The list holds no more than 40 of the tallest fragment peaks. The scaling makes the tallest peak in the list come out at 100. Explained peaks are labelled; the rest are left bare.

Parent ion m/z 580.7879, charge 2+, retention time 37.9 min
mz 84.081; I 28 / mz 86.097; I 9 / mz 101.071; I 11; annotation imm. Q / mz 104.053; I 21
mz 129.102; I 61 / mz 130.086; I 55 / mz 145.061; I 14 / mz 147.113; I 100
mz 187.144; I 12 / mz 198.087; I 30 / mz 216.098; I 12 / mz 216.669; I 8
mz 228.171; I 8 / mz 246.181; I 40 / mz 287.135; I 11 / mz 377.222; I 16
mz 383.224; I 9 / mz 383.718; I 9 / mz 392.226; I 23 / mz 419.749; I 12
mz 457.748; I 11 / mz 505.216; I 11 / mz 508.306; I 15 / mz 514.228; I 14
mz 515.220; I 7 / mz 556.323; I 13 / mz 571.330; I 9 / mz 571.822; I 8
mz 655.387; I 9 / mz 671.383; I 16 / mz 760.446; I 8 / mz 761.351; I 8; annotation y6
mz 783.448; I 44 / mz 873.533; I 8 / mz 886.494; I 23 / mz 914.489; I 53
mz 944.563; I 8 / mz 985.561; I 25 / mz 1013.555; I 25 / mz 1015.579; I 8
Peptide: TAQVESSWPR
Confidence in the match: 60%
Runners-up: something unlisted - 40%
Precursor neutral mass: 1159.561 Da

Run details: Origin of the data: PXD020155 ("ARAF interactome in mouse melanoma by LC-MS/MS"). The sample comes from Mus musculus. Sample conditions: strain: NRAS-mutated mouse melanoma cells; material: cultured melanoma cells; medium: HAM F-12 with 10% fetal bovine serum; extract: anti-ARAF immunoprecipitation, on-bead tryptic digest. Peptides were generated by digestion with trypsin. These are HCD spectra acquired on Q Exactive HF-X.